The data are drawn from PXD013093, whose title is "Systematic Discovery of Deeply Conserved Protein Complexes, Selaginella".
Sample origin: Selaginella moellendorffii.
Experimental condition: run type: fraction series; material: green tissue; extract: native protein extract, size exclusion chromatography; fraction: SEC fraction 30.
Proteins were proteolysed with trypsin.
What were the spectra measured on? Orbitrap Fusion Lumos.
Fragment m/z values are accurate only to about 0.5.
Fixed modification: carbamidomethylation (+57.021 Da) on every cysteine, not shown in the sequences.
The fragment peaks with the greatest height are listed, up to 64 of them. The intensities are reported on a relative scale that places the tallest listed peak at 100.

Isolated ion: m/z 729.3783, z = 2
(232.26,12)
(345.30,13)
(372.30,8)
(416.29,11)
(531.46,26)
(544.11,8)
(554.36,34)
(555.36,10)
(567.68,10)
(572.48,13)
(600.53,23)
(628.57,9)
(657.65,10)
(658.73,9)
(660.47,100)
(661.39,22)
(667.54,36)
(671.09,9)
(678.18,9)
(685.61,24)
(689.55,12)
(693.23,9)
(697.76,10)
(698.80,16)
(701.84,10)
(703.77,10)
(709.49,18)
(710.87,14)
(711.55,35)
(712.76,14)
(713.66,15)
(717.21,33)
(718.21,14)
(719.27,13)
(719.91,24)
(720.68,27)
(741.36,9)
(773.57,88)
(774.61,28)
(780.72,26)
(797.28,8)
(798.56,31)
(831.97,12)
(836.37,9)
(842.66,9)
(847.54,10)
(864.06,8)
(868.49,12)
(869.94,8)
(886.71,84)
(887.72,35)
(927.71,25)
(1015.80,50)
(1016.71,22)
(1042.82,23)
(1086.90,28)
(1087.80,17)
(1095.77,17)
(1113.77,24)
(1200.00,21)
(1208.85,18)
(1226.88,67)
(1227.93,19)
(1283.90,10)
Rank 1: EELAELLEDALGR
Chance of being right: 0.99
Alternative assignments: n/a
Neutral mass: 1456.742 Da; Stretches of unproven order: none
Assigned peaks: y2 = 232.26, y3 = 345.30, b3 = 372.30, y4 = 416.29, y5 = 531.46, y10++ = 544.11, b5-H2O = 554.36, b5-H2O isotope = 555.36, b5 = 572.48, y11++ = 600.53, y6 = 660.47, y6 isotope = 661.39, b6-H2O = 667.54, b6 = 685.61, parent-H2O++ = 720.68, y7 = 773.57, y7 isotope = 774.61, b7-H2O = 780.72, b7 = 798.56, y8 = 886.71, y8 isotope = 887.72, b8 = 927.71, y9 = 1015.80, y9 isotope = 1016.71, b9 = 1042.82, y10 = 1086.90, y10 isotope = 1087.80, b10-H2O = 1095.77, b10 = 1113.77, y11 = 1200.00, b11-H2O = 1208.85, b11 = 1226.88, b11 isotope = 1227.93, b12 = 1283.90